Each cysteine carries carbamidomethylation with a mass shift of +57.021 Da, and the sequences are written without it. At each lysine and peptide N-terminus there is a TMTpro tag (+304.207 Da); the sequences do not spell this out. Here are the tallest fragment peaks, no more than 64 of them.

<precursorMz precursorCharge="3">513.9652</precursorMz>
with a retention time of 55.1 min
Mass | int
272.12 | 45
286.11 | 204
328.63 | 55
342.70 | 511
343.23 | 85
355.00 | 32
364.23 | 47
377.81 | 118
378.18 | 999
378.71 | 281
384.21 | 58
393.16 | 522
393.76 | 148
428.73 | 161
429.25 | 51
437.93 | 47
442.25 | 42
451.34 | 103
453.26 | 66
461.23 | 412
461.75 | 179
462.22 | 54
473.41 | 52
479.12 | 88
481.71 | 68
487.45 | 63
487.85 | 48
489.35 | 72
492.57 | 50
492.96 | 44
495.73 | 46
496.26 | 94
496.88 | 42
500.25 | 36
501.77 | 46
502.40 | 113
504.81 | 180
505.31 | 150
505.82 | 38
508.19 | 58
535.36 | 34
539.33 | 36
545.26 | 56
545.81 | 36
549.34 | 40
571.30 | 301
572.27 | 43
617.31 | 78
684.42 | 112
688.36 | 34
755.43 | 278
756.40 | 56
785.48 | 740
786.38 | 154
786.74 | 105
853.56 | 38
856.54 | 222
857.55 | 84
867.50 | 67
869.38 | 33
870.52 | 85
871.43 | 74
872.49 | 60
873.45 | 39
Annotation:
b4(2+): 378.18
y7: 785.48
y7(2+): 393.16
b3(2+): 342.70
b2: 571.30
b4: 755.43
y8: 856.54
b2(2+): 286.11
y8(2+): 428.73
y7 isotope: 786.38
b3: 684.42
y8 isotope: 857.55
y5: 617.31
b4 isotope: 756.40
b2 isotope: 572.27
y6: 688.36
Suggested sequence: EHIAPATEVLR
Assignment confidence: very strong, 98%
Molecular formula: C62[13C]7H115N17[15N]2O20
Precursor error: -0.2 ppm
Explained intensity: 54%
Backbone bonds with an ion: 5 of 10
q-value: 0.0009
Protein match: ABC-type xenobiotic transporter (KY5_5100, A0A291QEY0)
Location: 239-249
Taxon: Streptomyces formicae
Precursor neutral mass: 1538.874 Da
Stretches of unproven order: E1-H2, T7-R11

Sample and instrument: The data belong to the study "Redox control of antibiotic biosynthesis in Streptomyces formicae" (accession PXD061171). Sample source (organism): Streptomyces formicae. The sample: material: whole-cell biomass; medium: SFM agar; time: 5 days growth. The protease used was trypsin. The instrument in this experiment was Orbitrap Eclipse; ions were fragmented by CID. Fragment tolerance: 0.5 m/z.